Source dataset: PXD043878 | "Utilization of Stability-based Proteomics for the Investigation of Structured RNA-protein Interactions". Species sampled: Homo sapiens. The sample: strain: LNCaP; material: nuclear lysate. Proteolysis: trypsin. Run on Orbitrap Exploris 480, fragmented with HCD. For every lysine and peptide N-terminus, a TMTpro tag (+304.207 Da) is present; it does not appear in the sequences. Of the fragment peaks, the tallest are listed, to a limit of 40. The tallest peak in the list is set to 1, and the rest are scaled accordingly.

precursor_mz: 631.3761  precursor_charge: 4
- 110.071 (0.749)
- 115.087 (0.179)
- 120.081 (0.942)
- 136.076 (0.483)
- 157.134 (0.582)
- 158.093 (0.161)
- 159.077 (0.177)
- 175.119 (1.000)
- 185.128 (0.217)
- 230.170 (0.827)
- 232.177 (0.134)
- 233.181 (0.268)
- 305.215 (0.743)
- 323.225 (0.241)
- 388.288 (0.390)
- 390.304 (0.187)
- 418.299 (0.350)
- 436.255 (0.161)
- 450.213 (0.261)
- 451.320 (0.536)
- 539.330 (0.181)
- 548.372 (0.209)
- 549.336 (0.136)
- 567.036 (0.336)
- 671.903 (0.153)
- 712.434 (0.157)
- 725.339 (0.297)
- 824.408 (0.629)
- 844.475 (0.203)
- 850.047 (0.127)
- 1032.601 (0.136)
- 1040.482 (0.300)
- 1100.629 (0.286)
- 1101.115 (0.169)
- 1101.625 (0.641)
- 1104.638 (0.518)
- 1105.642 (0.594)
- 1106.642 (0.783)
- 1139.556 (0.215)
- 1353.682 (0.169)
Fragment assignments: 175.12 -> y1, 120.08 -> imm. F, 305.22 -> whole tag, 824.41 -> y7, 567.04 -> b7^3, 1040.48 -> y9, 725.34 -> y6, 450.21 -> y4, 1139.56 -> y10, 1353.68 -> y12, 158.09 -> y1-NH3, 850.05 -> b7^2
Leading candidate: KKTIVTDVFQGSMR
P(correct): 99%
Elemental formula: C94[13C]21H195N23[15N]6O30S
Mass error: -4.7 ppm
Backbone bonds with an ion: 7 of 13
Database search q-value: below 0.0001
Protein's organism: Homo sapiens
Order not shown by the fragments: K1-K2, T3-I4, T6-D7, F9-Q10, G11-M13